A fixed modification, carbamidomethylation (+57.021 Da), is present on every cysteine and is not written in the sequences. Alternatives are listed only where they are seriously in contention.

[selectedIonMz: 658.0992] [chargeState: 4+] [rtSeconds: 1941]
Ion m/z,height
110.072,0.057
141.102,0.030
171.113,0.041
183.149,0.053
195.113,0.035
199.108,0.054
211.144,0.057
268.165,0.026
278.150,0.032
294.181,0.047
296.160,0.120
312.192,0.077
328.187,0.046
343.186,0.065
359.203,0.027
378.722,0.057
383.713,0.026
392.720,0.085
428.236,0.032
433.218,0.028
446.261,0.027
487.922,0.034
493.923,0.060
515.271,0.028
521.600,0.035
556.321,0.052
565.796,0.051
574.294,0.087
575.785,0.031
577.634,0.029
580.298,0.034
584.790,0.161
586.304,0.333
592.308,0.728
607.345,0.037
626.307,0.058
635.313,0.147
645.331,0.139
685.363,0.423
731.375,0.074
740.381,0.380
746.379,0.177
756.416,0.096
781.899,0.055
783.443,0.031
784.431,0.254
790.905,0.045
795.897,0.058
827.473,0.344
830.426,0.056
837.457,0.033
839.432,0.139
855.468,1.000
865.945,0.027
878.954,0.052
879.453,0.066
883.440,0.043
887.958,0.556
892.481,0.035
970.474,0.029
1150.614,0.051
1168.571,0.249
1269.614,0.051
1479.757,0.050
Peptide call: LRGTQEVAPPTPLTPTSHTANTSPR, 0.99
Formula: C112H185N35O38
Theoretical neutral mass: 2628.3620 Da
Bond coverage: 15 of 24
Protein's organism: Homo sapiens
Stretches of unproven order: L1-Q5, P12-L13, P15-T16, N21-T22, S23-R25
Ions assigned:
- y_3+, 359.203
- y_5+, 574.294
- y_6+, 645.331
- y_7+, 746.379
- y_8+, 883.440
- y_9+, 970.474
- y_11+, 1168.571
- y_11++, 584.790
- y_12+, 1269.614
- y_12++, 635.313
- y_14+, 1479.757
- y_14++, 740.381
- y_14+++, 493.923
- y_15++, 790.905
- y_16++, 839.432
- y_17++, 887.958
- y_17+++, 592.308
- b_5+, 556.321
- b_6+, 685.363
- b_6++, 343.186
- b_7+, 784.431
- b_7++, 392.720
- b_8+, 855.468
- b_8++, 428.236
- b_11+, 1150.614
- y_8-H2O++, 433.218
- y_11-H2O++, 575.785
- y_12-H2O++, 626.307
- y_14-H2O++, 731.375
- y_15-H2O++, 781.899
- y_16-H2O++, 830.426
- y_17-H2O++, 878.954
- y_17-NH3++, 879.453
- b_7-H2O++, 383.713
- b_8-H2O+, 837.457
- a_8+, 827.473
- VA internal, 171.113
- PL-CO internal, 183.149
- PP internal, 195.113
- PT internal, 199.108
- PL internal, 211.144
- VAP internal, 268.165
- PPT-H2O internal, 278.150
- TPL-H2O internal, 294.181
- PPT internal, 296.160
- TPL internal, 312.192
- PPTPLT internal, 607.345
- immonium H, 110.072

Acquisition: The origin of the sample is Homo sapiens. The enzyme used for digestion was trypsin. The spectra were recorded with HCD fragmentation.